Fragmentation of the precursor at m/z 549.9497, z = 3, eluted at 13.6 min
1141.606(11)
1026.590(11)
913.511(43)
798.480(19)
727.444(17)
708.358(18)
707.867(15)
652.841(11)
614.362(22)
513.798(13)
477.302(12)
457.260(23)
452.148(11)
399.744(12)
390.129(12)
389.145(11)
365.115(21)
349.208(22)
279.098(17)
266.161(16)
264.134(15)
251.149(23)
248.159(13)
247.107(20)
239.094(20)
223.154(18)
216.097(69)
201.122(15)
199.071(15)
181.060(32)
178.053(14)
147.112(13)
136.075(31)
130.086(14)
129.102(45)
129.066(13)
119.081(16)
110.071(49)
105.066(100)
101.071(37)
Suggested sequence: SQQYDLN(+0.98)ALHKTTK, probability 0.99
Modifications: deamidation on N7
Formula: C71H114N20O25
Share of listed intensity explained: 66%
Cleavages seen: 11 of 13
From protein: Semenogelin-1 (SEMG1, P04279)
Location: 82-95
Protein's organism: Homo sapiens
Stretches of unproven order: S1-Q2, Y4-D5
Identified fragments: Q immonium 101.071, H immonium 110.071, y1-H2O 129.102, y1-NH3 130.086, Y immonium 136.075, y1 147.112, b2-NH3 199.071, b2 216.097, internal LH-CO 223.154, y2 248.159, internal LH 251.149, internal HK 266.161, internal YD 279.098, y3 349.208, y7++ 399.744, y8++ 457.260, y4 477.302, y9++ 513.798, y5 614.362, y11++ 652.841, y12-H2O++ 707.867, y12-NH3++ 708.358, y6 727.444, y7 798.480, y8 913.511, y9 1026.590

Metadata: The sample was taken from Homo sapiens. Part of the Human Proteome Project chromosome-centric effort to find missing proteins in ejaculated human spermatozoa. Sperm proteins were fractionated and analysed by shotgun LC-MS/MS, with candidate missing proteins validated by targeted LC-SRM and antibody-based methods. Sample details: material: ejaculated spermatozoa. The proteins were cleaved with trypsin. Tandem mass spectra were obtained by HCD.